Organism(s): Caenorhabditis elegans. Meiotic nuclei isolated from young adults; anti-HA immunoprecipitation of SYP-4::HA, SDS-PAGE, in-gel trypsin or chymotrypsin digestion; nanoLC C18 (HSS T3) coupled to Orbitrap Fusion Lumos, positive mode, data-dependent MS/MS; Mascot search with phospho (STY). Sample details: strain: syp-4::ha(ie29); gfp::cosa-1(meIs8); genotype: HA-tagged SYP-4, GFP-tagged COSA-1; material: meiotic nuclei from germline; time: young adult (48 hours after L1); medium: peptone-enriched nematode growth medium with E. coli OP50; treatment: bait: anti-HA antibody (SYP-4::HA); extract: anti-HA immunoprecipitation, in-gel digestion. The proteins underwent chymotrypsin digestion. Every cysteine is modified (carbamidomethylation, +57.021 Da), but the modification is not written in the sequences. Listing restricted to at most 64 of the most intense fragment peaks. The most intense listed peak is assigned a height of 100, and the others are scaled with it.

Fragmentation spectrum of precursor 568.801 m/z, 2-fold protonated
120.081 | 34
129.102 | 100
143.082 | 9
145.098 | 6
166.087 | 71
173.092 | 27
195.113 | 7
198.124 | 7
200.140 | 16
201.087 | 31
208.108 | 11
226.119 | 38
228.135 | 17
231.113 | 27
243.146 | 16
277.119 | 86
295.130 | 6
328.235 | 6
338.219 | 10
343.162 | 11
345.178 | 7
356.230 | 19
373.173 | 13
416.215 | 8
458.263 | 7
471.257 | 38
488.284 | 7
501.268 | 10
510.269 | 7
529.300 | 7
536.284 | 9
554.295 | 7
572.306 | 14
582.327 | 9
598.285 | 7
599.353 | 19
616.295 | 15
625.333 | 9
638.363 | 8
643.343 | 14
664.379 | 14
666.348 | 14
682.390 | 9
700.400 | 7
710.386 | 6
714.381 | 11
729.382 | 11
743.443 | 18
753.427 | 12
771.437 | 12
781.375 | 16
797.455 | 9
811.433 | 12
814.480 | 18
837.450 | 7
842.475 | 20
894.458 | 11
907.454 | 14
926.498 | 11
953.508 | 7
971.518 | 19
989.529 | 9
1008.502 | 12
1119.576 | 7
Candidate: KNIDKTAAEF
Estimated probability: 0.99
PTMs: none
Matched intensity: 65%
Bond coverage: 9 of 9
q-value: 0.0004
Protein: Peptidase M24 domain-containing protein (CELE_W08E12.7, Q9N5B3)
Species: Caenorhabditis elegans
Neutral mass: 1135.587 Da
Peptide ends: one end was not made by the enzyme
Residues whose order the peaks leave open: none
Peak labels:
Imm-F	120.081
internal-AA	143.082
internal-TA-CO	145.098
y1	166.087
internal-TA	173.092
internal-NI-CO	200.140
internal-AE	201.087
b2-NH3	226.119
internal-NI	228.135
b2	243.146
y2-H2O	277.119
y2	295.130
a3	328.235
b3-H2O	338.219
internal-NID	343.162
internal-DKT	345.178
b3	356.230
internal-TAAE	373.173
internal-DKTA	416.215
internal-IDKT	458.263
b4	471.257
b5-NH3	582.327
b5	599.353
y6	666.348
b6-H2O	682.390
b6	700.400
a7	743.443
b7-H2O	753.427
b7	771.437
y7	781.375
a8	814.480
b8	842.475
y8	894.458
b9-H2O	953.508
b9	971.518
y9	1008.502